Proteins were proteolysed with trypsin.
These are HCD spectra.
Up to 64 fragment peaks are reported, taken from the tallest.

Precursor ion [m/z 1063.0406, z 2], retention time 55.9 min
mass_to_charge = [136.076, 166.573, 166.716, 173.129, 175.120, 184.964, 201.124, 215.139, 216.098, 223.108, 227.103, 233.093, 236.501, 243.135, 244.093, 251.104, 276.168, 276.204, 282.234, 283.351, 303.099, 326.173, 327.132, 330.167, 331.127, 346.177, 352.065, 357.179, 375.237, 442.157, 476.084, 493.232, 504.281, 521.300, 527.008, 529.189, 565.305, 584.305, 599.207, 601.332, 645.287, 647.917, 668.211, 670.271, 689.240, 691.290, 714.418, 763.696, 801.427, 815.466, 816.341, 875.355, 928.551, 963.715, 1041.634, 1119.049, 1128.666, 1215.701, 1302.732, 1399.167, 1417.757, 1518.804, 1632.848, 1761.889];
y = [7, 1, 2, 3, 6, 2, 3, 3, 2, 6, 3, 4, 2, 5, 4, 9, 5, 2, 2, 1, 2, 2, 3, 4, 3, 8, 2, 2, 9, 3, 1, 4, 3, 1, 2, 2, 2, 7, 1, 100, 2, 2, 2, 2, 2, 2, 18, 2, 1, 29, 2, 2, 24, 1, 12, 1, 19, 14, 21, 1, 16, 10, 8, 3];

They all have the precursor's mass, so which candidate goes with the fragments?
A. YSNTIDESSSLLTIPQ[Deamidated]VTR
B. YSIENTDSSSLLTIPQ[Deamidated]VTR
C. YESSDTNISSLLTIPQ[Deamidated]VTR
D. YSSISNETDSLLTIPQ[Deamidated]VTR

B, peptide YSIENTDSSSLLTIPQ[Deamidated]VTR.

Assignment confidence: almost certain
Peak labels: 136.076 (imm. Y), 173.129 (SI-CO internal), 175.120 (y1), 201.124 (SI internal), 215.139 (LT internal), 216.098 (NT internal), 223.108 (a2), 227.103 (PQ[Deamidated] internal), 233.093 (b2-H2O), 243.135 (IE internal), 244.093 (EN internal), 251.104 (b2), 276.168 (y2), 326.173 (PQ[Deamidated]V internal), 330.167 (SIE internal), 331.127 (NTD internal), 346.177 (b3-H2O), 357.179 (IEN internal), 375.237 (y3), 493.232 (b4), 504.281 (y4), 584.305 (y5-NH3), 601.332 (y5), 691.290 (b6-NH3), 714.418 (y6), 815.466 (y7), 928.551 (y8), 1041.634 (y9), 1128.666 (y10), 1215.701 (y11), 1302.732 (y12), 1417.757 (y13), 1518.804 (y14), 1632.848 (y15), 1761.889 (y16)